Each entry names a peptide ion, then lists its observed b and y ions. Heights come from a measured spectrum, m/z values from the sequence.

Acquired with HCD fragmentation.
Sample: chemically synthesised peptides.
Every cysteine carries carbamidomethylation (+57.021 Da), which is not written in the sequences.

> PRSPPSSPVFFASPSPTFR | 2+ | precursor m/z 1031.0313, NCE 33
175.12 [60] y1
254.16 [100] b2
322.19 [9] y2
341.19 [96] b3
520.29 [18] y4
526.78 [4] b10(2+)
600.31 [4] b11(2+)
622.33 [5] b6
635.83 [4] b12(2+)
679.35 [5] b13(2+)
704.37 [31] y6
709.36 [11] b7
791.40 [17] y7
860.94 [91] y16(2+)
862.44 [16] y8
870.44 [4] b17(2+)
904.45 [9] y17(2+)
905.48 [13] b9
982.50 [6] y18(2+)
1009.51 [75] y9
1052.55 [5] b10
1156.58 [13] y10
1199.62 [4] b11
1270.66 [12] b12
1352.70 [44] y12
1357.69 [18] b13
1439.73 [8] y13
1541.77 [9] b15
1623.82 [10] y15
1720.87 [23] y16
1807.90 [13] y17

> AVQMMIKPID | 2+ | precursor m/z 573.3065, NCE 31
134.04 [20] y1
171.11 [57] b2
247.13 [6] y2
299.17 [86] b3
344.18 [100] y3
358.70 [8] y6(2+)
430.21 [22] b4
472.28 [96] y4
488.25 [5] y8(2+)
561.25 [15] b5
585.36 [40] y5
674.34 [8] b6
716.40 [53] y6
847.44 [56] y7
899.48 [3] b8
975.50 [17] y8
1012.57 [2] b9

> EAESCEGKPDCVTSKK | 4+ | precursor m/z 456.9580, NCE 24
147.11 [5] y1
232.15 [5] y4(2+)
373.87 [8] y10(3+)
416.88 [7] y11(3+)
419.21 [6] y7(2+)
463.29 [21] y4
467.74 [17] y8(2+)
470.22 [56] y12(3+)
499.23 [100] y13(3+)
542.25 [12] y14(3+)
560.29 [33] y10(2+)
624.82 [31] y11(2+)
704.83 [12] y12(2+)
748.35 [7] y13(2+)

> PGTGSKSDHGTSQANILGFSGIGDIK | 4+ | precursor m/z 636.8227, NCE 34
147.11 [17] y1
155.08 [12] b2
256.13 [6] b3
260.20 [22] y2
313.15 [2] b4
375.22 [5] y3
400.18 [2] b5
414.19 [5] b13(3+)
418.73 [2] y8(2+)
432.25 [18] y4
437.87 [5] b14(3+)
447.24 [3] y9(2+)
475.88 [8] b15(3+)
503.78 [5] y10(2+)
513.24 [4] b11(2+)
513.58 [5] b16(3+)
545.33 [7] y5
556.75 [7] b12(2+)
560.32 [7] y11(2+)
602.35 [22] y6
620.78 [23] b13(2+)
656.30 [34] b14(2+)
689.38 [30] y7
713.32 [100] b15(2+)
730.34 [6] b8
769.86 [24] b16(2+)
826.41 [7] b17(2+)
836.45 [11] y8
839.44 [3] y17(2+)
854.92 [6] b18(2+)
893.47 [66] y9
1006.56 [17] y10
1025.46 [4] b11

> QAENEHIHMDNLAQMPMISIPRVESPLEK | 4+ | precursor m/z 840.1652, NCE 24
147.11 [5] y1
200.10 [7] b2
276.16 [2] y2
329.15 [2] b3
480.22 [3] b8(2+)
486.29 [2] y4
532.63 [10] y14(3+)
545.74 [2] b9(2+)
573.32 [3] y5
576.31 [3] y15(3+)
603.25 [4] b10(2+)
619.00 [1] y16(3+)
627.86 [3] y11(2+)
660.28 [10] b11(2+)
684.40 [4] y12(2+)
702.37 [1] y6
709.29 [6] b6
716.82 [21] b12(2+)
749.92 [2] y13(2+)
752.34 [23] b13(2+)
798.44 [100] y14(2+)
800.41 [3] y21(3+)
816.37 [24] b14(2+)
822.37 [8] b7
846.10 [6] y22(3+)
863.97 [30] y15(2+)
881.89 [17] b15(2+)
927.99 [32] y16(2+)
929.48 [8] y24(3+)
963.51 [30] y17(2+)
972.49 [3] y25(3+)
1010.51 [4] y26(3+)
1020.06 [3] y18(2+)
1053.52 [5] y27(3+)
1077.08 [2] y19(2+)
1134.59 [3] y20(2+)

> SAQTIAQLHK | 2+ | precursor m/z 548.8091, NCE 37
147.11 [24] y1
159.08 [63] b2
284.17 [99] y2
287.14 [23] b3
298.68 [5] y5(2+)
388.18 [19] b4
397.26 [36] y3
405.75 [3] y7(2+)
501.27 [2] b5
525.31 [21] y4
596.35 [100] y5
709.44 [49] y6
810.48 [77] y7
813.45 [2] b8
938.54 [9] y8

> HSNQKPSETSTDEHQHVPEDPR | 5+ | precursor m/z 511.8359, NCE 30
175.12 [7] y1
225.10 [4] b2
272.17 [100] y2
307.15 [13] y5(2+)
339.14 [2] b3
346.68 [1] b6(2+)
356.68 [1] y6(2+)
387.20 [1] y3
390.19 [1] b7(2+)
454.71 [6] b8(2+)
467.20 [5] b4
487.22 [1] y12(3+)
505.24 [1] b9(2+)
516.23 [2] y13(3+)
516.24 [2] y4
526.90 [2] b14(3+)
569.58 [8] b15(3+)
595.29 [5] b5
599.28 [1] b11(2+)
613.29 [23] y5
615.27 [20] b16(3+)
648.29 [7] b17(3+)
654.29 [1] y17(3+)
656.79 [6] b12(2+)
721.31 [2] b13(2+)
789.84 [4] b14(2+)
853.87 [13] b15(2+)

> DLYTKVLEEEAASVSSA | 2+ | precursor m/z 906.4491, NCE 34
177.09 [73] y2
229.12 [100] b2
264.12 [73] y3
363.19 [10] y4
392.18 [49] b3
450.22 [11] y5
493.23 [49] b4
521.26 [4] y6
546.28 [25] b9(2+)
592.29 [3] y7
610.81 [43] b10(2+)
621.32 [19] b5
646.32 [17] b11(2+)
720.39 [70] b6
725.36 [5] b13(2+)
818.41 [3] b15(2+)
833.48 [57] b7
962.52 [34] b8
1091.56 [33] b9
1220.60 [29] b10
1291.64 [12] b11
1362.68 [6] b12

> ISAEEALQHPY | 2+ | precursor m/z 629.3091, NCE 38
182.08 [30] y1
201.12 [39] b2
272.16 [7] b3
279.13 [100] y2
416.19 [67] y3
544.25 [21] y4
601.28 [22] b6
657.34 [21] y5
714.37 [4] b7
728.37 [29] y6
857.42 [25] y7
986.46 [18] y8
1057.49 [23] y9
1144.53 [22] y10

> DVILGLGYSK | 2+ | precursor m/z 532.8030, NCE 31
147.11 [34] y1
215.10 [70] b2
234.14 [13] y2
328.19 [50] b3
369.21 [4] y7(2+)
425.76 [5] y8(2+)
441.27 [6] b4
454.23 [18] y4
567.31 [8] y5
624.34 [100] y6
737.42 [91] y7
850.50 [56] y8